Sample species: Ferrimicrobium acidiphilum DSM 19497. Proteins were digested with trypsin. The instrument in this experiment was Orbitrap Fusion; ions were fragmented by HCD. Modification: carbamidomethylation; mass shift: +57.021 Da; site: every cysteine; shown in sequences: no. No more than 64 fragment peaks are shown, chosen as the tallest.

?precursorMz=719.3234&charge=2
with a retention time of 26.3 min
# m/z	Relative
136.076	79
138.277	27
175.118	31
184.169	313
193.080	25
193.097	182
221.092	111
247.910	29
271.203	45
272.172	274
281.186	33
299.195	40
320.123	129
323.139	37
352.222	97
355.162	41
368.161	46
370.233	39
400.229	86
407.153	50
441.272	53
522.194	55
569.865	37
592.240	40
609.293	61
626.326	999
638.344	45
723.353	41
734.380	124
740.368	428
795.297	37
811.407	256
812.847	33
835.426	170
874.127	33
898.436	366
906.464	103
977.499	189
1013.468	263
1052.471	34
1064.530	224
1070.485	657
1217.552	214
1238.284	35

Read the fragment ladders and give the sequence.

Precursor m/z 719.3234 at 2+ works out to 1436.632 Da neutral mass.

Take water plus a proton (19.018) as the start and read the y series from the C-terminus:
y1 175.118: +156.100 = R
y2 272.172: +97.054 = P
y3 400.229: +128.057 = Q
y5 626.326: +226.097 = a gap that fits E + P (order open)
y6 740.368: +114.042 = N
y7 811.407: +71.039 = A
y8 898.436: +87.029 = S
y9 1013.468: +115.032 = D
y10 1070.485: +57.017 = G
y11 1217.552: +147.067 = F
End of the y ladder to MH+: 220.09 = a gap that fits G + Y (order open)

b series | from N-terminus | start H+ (1.007):
b2 221.092: +220.085 = a gap that fits G + Y (order open)
b3 368.161: +147.069 = F

Together the steps give [gap 220.085]FGDSAN[gap 226.097]QPR, with each open stretch written as its mass.

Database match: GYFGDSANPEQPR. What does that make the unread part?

Gap 220.085 -> GY (220.085)
Gap 226.097 -> PE (226.095)
The peptide's calculated mass is 1436.632 Da.

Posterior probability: 0.99
Marked peaks:
m/z 136.076: imm(Y)
m/z 175.118: y1
m/z 193.097: a2
m/z 221.092: b2
m/z 272.172: y2
m/z 320.123: internal FGD
m/z 355.162: internal PEQ
m/z 368.161: b3
m/z 400.229: y3
m/z 407.153: internal FGDS
m/z 522.194: b5-H2O
m/z 626.326: y5
m/z 740.368: y6
m/z 795.297: b8-NH3
m/z 811.407: y7
m/z 898.436: y8
m/z 1013.468: y9
m/z 1052.471: y10-H2O
m/z 1070.485: y10
m/z 1217.552: y11